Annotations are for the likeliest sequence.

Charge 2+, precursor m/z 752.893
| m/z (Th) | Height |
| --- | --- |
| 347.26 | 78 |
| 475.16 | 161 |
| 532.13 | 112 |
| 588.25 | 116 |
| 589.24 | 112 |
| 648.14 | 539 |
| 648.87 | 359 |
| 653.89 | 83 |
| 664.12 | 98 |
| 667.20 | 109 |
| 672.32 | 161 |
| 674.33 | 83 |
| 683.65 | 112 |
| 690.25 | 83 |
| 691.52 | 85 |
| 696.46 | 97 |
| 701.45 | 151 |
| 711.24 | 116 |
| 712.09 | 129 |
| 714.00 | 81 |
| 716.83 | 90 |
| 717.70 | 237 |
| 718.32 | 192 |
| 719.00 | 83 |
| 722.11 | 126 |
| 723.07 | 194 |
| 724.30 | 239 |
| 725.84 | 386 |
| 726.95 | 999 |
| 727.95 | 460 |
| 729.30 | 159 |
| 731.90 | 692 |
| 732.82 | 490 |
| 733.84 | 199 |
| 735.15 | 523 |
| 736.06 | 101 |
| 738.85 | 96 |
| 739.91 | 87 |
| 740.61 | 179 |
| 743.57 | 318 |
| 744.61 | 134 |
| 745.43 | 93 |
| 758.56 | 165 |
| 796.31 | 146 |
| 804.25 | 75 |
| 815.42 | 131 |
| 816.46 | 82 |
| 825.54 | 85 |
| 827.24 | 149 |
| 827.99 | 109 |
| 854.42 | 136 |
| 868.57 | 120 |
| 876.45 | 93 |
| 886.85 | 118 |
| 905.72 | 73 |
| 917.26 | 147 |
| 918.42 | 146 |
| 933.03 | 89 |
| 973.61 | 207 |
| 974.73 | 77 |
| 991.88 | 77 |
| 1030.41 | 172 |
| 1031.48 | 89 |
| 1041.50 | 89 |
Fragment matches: 347.26 -> y3 +TAR; 475.16 -> y4 +Q; 588.25 -> y5 +I; 701.45 -> y6 +L; 758.56 -> y7 +G; 815.42 -> y8 +G; 973.61 -> y10 +SA; 532.13 -> b4; 690.25 -> b6 +SA; 804.25 -> b8 +GG; 917.26 -> b9 +L; 1030.41 -> b10 +I; 672.32 -> b6-H2O; 729.30 -> b7-H2O; 743.57 -> precursor-H2O²⁺; 816.46 -> y8+i; 974.73 -> y10+i; 1031.48 -> b10+i
Peptide candidates: {"(cam)-TMLESAGGLIQTAR": "80%", "TMLE(cam)SAGGLIQTAR": "5%", "none of these": "15%"}
Localization is not certain.
Precursor neutral mass: 1503.771 Da

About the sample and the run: Digestion enzyme: trypsin. Ion dissociation was performed by CID. Fragments were measured at unit resolution, so match them within 0.5 m/z.